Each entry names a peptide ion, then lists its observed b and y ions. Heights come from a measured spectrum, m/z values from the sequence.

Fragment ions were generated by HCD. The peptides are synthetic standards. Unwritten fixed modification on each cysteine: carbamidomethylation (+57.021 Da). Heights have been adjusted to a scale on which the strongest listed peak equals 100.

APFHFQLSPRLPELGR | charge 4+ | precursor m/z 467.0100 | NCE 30
169.0972 [5] b2
173.1159 [1] y3 2+
175.1190 [5] y1
232.1404 [3] y2
286.1635 [2] y5 2+
313.1908 [3] y8 3+
342.2014 [2] y9 3+
345.2245 [10] y3
364.6794 [5] b6 2+
421.2214 [2] b7 2+
422.5823 [1] y11 3+
453.2245 [3] b4
464.7374 [2] b8 2+
469.2825 [76] y8 2+
471.6051 [3] y12 3+
474.2671 [3] y4
512.7985 [53] y9 2+
517.2914 [50] y13 3+
564.3070 [1] b15 3+
566.3143 [66] y14 3+
569.3406 [55] y10 2+
571.3198 [4] y5
598.6652 [100] y15 3+
600.2929 [1] b5
633.3699 [19] y11 2+
647.8564 [2] b11 2+
684.4039 [2] y6
706.9041 [44] y12 2+
728.3515 [3] b6
775.4335 [14] y13 2+
841.4355 [1] b7
848.9677 [3] y14 2+

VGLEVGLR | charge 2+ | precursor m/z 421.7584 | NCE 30
157.0972 [15] b2
175.1190 [13] y1
222.6501 [1] y4 2+
270.1812 [8] b3
288.2030 [2] y2
343.7134 [3] y6 2+
345.2245 [29] y3
399.2238 [6] b4
444.2929 [57] y4
555.3137 [10] b6
573.3355 [68] y5
686.4196 [24] y6
743.4410 [100] y7

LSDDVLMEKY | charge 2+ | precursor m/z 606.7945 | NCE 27
182.0812 [16] y1
201.1234 [47] b2
310.1761 [37] y2
316.1503 [7] b3
391.7095 [1] y6 2+
431.1772 [26] b4
439.2187 [25] y3
516.2575 [1] b9 2+
530.2457 [28] b5
550.2524 [1] y9 2+
570.2592 [46] y4
643.3297 [9] b6
683.3433 [62] y5
774.3702 [5] b7
782.4117 [20] y6
897.4387 [22] y7
903.4128 [5] b8
1012.4656 [85] y8
1031.5078 [2] b9
1099.4976 [100] y9

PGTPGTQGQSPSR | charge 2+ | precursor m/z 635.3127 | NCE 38
155.0815 [97] b2
175.1190 [19] y1
256.1292 [42] b3
359.2037 [17] y3
507.7518 [61] y10 2+
558.2756 [15] y11 2+
574.2944 [14] y5
631.3158 [54] y6
759.3744 [28] y7
860.4221 [31] y8
917.4435 [42] y9
1014.4963 [100] y10
1172.5654 [25] y12

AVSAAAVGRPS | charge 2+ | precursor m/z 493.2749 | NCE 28
106.0499 [1] y1
171.1128 [36] b2
203.1026 [6] y2
258.1448 [18] b3
258.1505 [18] y5 2+
293.6690 [1] y6 2+
329.1819 [13] b4
329.1876 [13] y7 2+
359.2037 [2] y3
364.7061 [1] y8 2+
392.2272 [1] b9 2+
400.2191 [13] b5
408.2221 [2] y9 2+
416.2252 [38] y4
457.7563 [2] y10 2+
471.2562 [6] b6
515.2936 [37] y5
570.3246 [3] b7
586.3307 [63] y6
657.3679 [100] y7
728.4050 [20] y8
783.4471 [3] b9
815.4370 [60] y9

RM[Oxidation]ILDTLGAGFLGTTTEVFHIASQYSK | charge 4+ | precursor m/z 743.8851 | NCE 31
147.1128 [19] y1
234.1448 [12] y2
373.6969 [10] b6 2+
397.2082 [16] y3
417.2278 [10] b3
430.2390 [12] b7 2+
458.7497 [43] b8 2+
494.2682 [22] b9 2+
522.7789 [30] b10 2+
596.3132 [12] b11 2+
645.3389 [26] b5
683.3359 [23] y6
705.3566 [18] y12 2+
726.3735 [17] b20 3+
746.3865 [45] b6
755.8804 [13] y13 2+
796.4199 [23] y7
806.4043 [12] y14 2+
834.9150 [100] y15 2+
859.4706 [26] b7
891.4570 [45] y16 2+
916.4921 [48] b8
933.4789 [18] y8
987.5292 [24] b9
993.5020 [29] y18 2+
1044.5507 [51] b10
1057.5312 [19] y20 2+
1080.5472 [13] y9
1179.6157 [13] y10
1191.6190 [16] b11

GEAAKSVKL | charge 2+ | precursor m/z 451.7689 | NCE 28
132.1019 [52] y1
187.0713 [74] b2
258.1085 [40] b3
260.1969 [22] y2
358.7369 [41] y7 2+
423.2582 [100] y8 2+
643.3409 [32] b7
645.4294 [26] y6
716.4665 [57] y7